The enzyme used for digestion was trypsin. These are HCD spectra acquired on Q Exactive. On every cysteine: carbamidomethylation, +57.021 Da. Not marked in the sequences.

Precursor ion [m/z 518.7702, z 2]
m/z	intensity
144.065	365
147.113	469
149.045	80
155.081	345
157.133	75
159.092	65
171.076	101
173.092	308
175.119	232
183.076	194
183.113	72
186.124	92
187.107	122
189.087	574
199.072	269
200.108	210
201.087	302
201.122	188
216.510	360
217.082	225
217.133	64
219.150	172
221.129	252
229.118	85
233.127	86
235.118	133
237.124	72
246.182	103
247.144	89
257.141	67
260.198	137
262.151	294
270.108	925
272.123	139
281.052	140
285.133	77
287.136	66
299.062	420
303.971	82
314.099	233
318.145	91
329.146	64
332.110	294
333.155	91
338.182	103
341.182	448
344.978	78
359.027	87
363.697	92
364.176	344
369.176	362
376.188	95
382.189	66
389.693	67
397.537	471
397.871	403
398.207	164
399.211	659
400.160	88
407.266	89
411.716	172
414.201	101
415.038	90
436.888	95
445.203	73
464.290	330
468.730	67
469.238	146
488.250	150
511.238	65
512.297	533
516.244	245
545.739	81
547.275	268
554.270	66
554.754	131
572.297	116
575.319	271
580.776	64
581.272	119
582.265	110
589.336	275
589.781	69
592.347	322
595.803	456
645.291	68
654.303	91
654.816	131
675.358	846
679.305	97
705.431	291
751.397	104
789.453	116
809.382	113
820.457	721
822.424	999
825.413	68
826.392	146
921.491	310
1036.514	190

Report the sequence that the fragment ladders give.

The precursor is at m/z 518.7702, its charge is 2+, and its neutral mass is 1035.526 Da.

In the y series, reading runs from the C-terminus and begins at water plus a proton (19.018):
y1 147.113: +128.095 = K
y2 260.198: +113.085 = L/I
y3 407.266: +147.068 = F
y4 464.290: +57.024 = G
y5 592.347: +128.057 = Q
y6 705.431: +113.084 = L/I
y7 820.457: +115.026 = D
Last y ion to whole peptide (MH+): 216.08 = possibly D + T, or E + S (order not shown)

Beginning at a proton (1.007), read the b ions from the N-terminus:
b2 217.082: +216.075 = possibly D + T, or E + S (order not shown)
b3 332.110: +115.028 = D

These steps get as far as (216.075 Da)DLQGFLK, leaving the gaps open. Mass does not tell L from I, so L stands for either.

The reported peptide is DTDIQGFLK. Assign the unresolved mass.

DT weighs 216.075, for the gap of 216.075.
Whole peptide: calculated 1035.524 Da, measured 1035.526.

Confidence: 0.99
Ion assignments: 147.113 y1; 189.087 a2; 199.072 b2-H2O; 217.082 b2; 260.198 y2; 314.099 b3-H2O; 332.110 b3; 333.155 internal QGF; 407.266 y3; 414.201 internal DIQG; 464.290 y4; 575.319 y5-NH3; 592.347 y5; 705.431 y6; 820.457 y7